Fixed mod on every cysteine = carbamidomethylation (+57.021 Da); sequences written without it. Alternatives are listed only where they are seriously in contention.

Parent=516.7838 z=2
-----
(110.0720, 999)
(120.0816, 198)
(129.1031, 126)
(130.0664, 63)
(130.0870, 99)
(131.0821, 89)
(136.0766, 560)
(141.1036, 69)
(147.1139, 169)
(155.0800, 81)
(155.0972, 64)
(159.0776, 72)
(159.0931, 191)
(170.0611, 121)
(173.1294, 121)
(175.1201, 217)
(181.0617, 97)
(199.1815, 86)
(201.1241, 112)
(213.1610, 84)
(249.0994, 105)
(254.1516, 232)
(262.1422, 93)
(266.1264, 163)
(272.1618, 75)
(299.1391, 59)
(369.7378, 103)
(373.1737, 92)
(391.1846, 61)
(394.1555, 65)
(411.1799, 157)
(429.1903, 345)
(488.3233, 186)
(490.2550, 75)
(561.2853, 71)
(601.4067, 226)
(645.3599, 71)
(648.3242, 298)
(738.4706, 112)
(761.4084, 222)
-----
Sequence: ASLLSAVEDK (prob. 99%)
Elemental formula: C44H77N11O17; Precursor error: +3.1 ppm; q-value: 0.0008; Precursor neutral mass: 1031.553 Da; Order not fixed by the main ion series: A1-S2, S5-A6
Peak annotations:
-----
(110.0720, 999) [?]
(120.0816, 198) [?]
(129.1031, 126) [y1-H2O]
(130.0664, 63) [?]
(130.0870, 99) [y1-NH3]
(131.0821, 89) [a2]
(136.0766, 560) [?]
(141.1036, 69) [?]
(147.1139, 169) [y1]
(155.0800, 81) [?]
(155.0972, 64) [?]
(159.0776, 72) [b2]
(159.0931, 191) [?]
(170.0611, 121) [?]
(173.1294, 121) [?]
(175.1201, 217) [?]
(181.0617, 97) [?]
(199.1815, 86) [?]
(201.1241, 112) [?]
(213.1610, 84) [?]
(249.0994, 105) [?]
(254.1516, 232) [b3-H2O]
(262.1422, 93) [y2]
(266.1264, 163) [?]
(272.1618, 75) [b3]
(299.1391, 59) [?]
(369.7378, 103) [?]
(373.1737, 92) [y3-H2O]
(391.1846, 61) [y3]
(394.1555, 65) [?]
(411.1799, 157) [?]
(429.1903, 345) [?]
(488.3233, 186) [?]
(490.2550, 75) [y4]
(561.2853, 71) [?]
(601.4067, 226) [?]
(645.3599, 71) [?]
(648.3242, 298) [y6]
(738.4706, 112) [?]
(761.4084, 222) [y7]
-----
Likely also present: HQYPVEEHTVATDDGYHLTVLR/5 at m/z 516.86, with y1 (175.1201), b2 (266.1264), b3 (429.1903), y4 (488.3233), y5 (601.4067), y6 (738.4706)

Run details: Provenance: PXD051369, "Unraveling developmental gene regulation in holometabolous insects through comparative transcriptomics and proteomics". The sample was sourced from Bombyx mori. Sample details: material: whole animal; time: egg, freshly laid (white); stage: egg. Enzyme: trypsin. Acquired on Orbitrap Exploris 480 with HCD.